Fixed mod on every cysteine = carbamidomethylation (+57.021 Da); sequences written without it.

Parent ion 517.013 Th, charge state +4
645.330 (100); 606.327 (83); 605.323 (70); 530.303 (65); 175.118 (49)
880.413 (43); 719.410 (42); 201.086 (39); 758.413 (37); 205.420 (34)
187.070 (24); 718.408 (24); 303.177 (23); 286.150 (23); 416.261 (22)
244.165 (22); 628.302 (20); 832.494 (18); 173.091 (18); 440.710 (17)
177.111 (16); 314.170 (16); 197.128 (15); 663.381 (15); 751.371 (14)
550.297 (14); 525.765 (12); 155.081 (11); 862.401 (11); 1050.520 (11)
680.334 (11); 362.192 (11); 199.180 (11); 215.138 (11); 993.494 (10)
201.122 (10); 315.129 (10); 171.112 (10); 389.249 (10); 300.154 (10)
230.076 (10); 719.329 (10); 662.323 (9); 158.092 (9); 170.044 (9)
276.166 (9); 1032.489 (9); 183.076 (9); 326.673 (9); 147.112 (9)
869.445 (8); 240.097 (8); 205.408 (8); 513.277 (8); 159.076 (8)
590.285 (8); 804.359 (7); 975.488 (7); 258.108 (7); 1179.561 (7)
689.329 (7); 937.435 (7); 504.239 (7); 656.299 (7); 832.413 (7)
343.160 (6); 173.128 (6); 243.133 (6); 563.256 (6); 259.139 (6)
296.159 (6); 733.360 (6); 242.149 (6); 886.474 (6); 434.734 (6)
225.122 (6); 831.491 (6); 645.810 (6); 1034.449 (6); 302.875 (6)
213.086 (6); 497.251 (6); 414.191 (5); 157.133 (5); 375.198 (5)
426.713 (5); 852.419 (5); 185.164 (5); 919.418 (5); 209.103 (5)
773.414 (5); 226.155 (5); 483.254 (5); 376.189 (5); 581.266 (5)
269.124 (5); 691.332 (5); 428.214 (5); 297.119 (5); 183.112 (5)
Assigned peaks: y1-NH3 158.092 | internal AD-CO 159.076 | b1 171.112 | internal AE-CO 173.091 | y1 175.118 | internal AE-H2O 183.076 | internal AD 187.070 | internal AE 201.086 | internal HA 209.103 | internal EL-CO 215.138 | internal EL-H2O 225.122 | internal DN 230.076 | internal EQ-H2O 240.097 | internal QI 242.149 | internal EL 243.133 | internal EQ 258.108 | y2-NH3 286.150 | internal AEL-H2O 296.159 | internal GEQ-H2O 297.119 | internal VAE 300.154 | y2 303.177 | internal AEL 314.170 | internal GEQ 315.129 | internal IDN 343.160 | b7²⁺ 376.189 | y3 416.261 | internal LGEQ 428.214 | y7-H2O²⁺ 434.734 | b8²⁺ 440.710 | b9²⁺ 497.251 | y4-NH3 513.277 | b10²⁺ 525.765 | y4 530.303 | b5-H2O 563.256 | b5 581.266 | b11²⁺ 590.285 | y5-NH3 628.302 | y5 645.330 | b6-H2O 662.323 | b6 680.334 | b7-H2O 733.360 | b7 751.371 | y6 758.413 | a8 852.419 | b8-H2O 862.401 | y7-NH3 869.445 | b8 880.413 | y7 886.474 | b9-H2O 975.488 | b9 993.494 | b10 1050.520 | b11 1179.561
Rank 1: [Acetyl]-KHADSVAELGEQIDNLQR
P(correct): 0.85
Competing matches: none in contention
PTMs: acetylation on the N-terminus
Explained intensity: 56%
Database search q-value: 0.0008

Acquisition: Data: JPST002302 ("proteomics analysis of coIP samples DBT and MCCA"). This sample is of Mus musculus origin. Sample conditions: genotype: wild type; treatment: anti-MCCA antibody pull-down. The peptides result from digestion with trypsin. Instrument and fragmentation method: Q Exactive, HCD.